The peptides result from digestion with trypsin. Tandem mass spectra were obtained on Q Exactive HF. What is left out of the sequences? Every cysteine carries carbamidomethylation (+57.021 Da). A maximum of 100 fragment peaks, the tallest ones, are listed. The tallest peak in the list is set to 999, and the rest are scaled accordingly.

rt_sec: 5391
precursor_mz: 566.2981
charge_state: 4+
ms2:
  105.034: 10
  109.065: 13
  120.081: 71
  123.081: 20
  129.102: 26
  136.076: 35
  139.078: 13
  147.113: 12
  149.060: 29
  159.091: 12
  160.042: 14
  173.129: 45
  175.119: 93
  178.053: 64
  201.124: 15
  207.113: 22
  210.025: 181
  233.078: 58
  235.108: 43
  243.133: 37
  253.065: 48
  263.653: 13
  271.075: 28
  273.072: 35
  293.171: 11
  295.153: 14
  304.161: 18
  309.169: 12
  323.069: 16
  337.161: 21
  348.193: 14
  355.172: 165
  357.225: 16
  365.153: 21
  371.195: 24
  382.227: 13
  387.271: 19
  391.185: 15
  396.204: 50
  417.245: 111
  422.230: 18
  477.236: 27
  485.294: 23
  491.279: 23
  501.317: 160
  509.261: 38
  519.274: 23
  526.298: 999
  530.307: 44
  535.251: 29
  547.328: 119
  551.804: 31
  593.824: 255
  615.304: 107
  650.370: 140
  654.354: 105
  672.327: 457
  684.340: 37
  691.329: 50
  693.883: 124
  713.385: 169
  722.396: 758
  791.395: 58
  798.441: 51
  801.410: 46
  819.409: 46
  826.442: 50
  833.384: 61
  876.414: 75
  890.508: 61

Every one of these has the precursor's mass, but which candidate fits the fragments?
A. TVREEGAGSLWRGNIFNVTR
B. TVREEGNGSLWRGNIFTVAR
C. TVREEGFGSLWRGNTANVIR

C - TVREEGFGSLWRGNTANVIR.

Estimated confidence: very strong
Fragment annotation: 120.08 is F immonium, 159.09 is W immonium, 173.13 is a2, 175.12 is y1, 201.12 is b2, 357.23 is b3, 387.27 is y3, 501.32 is y4, 593.82 is y10(2+), 615.30 is b5, 650.37 is y11(2+), 672.33 is b6, 693.88 is y12(2+), 713.39 is y13-18(2+), 722.40 is y13(2+), 819.41 is b7, 826.44 is y8-18, 876.41 is b8